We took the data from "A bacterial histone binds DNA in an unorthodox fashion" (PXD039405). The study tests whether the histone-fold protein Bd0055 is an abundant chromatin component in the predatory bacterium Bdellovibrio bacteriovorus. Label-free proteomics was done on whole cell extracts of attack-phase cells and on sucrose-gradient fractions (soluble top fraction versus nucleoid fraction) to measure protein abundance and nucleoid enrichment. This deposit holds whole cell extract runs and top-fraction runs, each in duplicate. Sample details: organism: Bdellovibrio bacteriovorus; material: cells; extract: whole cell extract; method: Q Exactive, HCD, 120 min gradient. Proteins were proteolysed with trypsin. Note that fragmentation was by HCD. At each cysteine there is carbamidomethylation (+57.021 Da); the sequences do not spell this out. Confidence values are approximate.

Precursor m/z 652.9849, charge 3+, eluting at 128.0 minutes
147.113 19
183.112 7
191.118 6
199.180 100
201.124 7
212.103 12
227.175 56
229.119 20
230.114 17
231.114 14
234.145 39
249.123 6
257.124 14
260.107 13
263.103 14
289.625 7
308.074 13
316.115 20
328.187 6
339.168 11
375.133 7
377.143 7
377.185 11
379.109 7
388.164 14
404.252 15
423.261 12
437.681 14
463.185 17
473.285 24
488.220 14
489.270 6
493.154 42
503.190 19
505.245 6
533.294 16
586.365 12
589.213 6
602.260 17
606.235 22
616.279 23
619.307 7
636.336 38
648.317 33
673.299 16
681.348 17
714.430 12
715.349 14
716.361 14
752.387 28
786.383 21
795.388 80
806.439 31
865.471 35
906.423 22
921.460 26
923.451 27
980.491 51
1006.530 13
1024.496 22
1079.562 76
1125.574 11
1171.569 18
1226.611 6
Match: IDMQQVAFTQFDEAVSK
Est. probability: 0.99
Mods: none; Elemental formula: C86H133N21O29S; Monoisotopic mass: 1955.9299 Da; Error: +1.5 ppm; Share of listed intensity explained: 36%; Residues whose order the peaks leave open: I1-D2, M3-Q4, A14-V15
Annotation: y1 147.11 | a2 201.12 | b2 229.12 | y2 234.15 | int. DEA 316.12 | int. DMQ 375.13 | int. FTQ 377.19 | int. MQQ 388.16 | y4 404.25 | int. FDEA 463.19 | b4 488.22 | int. DMQQ 503.19 | y5 533.29 | b5 616.28 | y6 648.32 | b6 715.35 | b7 786.38 | y7 795.39 | y8-17 906.42 | y8 923.45 | y9 1024.50 | y10 1171.57
Further peaks fit a co-eluting peptide: LIVDLAEELYK [z=2] - b2 227.18 | y3 423.26 | y5 681.35 | y6 752.39 | y7 865.47 | y8 980.49 | y9 1079.56